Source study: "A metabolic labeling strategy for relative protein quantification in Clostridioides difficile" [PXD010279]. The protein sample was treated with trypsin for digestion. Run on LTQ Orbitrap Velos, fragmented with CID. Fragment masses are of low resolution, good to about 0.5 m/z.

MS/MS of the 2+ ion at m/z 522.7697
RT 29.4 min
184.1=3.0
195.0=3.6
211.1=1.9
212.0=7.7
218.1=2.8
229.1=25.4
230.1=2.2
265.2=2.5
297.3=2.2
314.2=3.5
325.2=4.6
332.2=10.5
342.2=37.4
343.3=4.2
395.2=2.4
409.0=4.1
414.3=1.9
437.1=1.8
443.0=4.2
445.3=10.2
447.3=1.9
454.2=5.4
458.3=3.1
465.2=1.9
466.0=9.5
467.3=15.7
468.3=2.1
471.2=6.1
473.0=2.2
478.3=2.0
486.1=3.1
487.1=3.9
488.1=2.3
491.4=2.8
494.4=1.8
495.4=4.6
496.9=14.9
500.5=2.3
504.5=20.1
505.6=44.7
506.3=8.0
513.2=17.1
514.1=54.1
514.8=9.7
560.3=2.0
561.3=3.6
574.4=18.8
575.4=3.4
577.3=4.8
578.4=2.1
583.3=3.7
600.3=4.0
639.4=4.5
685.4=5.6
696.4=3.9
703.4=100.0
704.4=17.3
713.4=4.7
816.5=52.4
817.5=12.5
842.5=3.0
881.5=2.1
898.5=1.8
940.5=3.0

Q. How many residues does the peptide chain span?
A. Number of residues: 9.

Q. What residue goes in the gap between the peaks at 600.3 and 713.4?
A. The difference is 113.1, which corresponds to leucine or isoleucine (L/I), residue mass 113.1.

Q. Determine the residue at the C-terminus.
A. K (lysine).

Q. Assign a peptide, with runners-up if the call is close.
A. NNIEELNAK
Conf.: almost certain, 99%

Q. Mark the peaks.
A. y2 at 218.1, y3 at 332.2, y4 at 445.3, y5 at 574.4, y6 at 703.4, y7 at 816.5, y8++ at 466.0, b2 at 229.1, b3 at 342.2, b4 at 471.2, b5 at 600.3, b6 at 713.4, b8 at 898.5, b2-H2O at 211.1, b2-NH3 at 212.0, b3-NH3 at 325.2, b4-NH3 at 454.2, b5-NH3 at 583.3, b6-NH3 at 696.4, parent-H2O++ at 514.1, y5 isotope at 575.4, y6 isotope at 704.4, y7 isotope at 817.5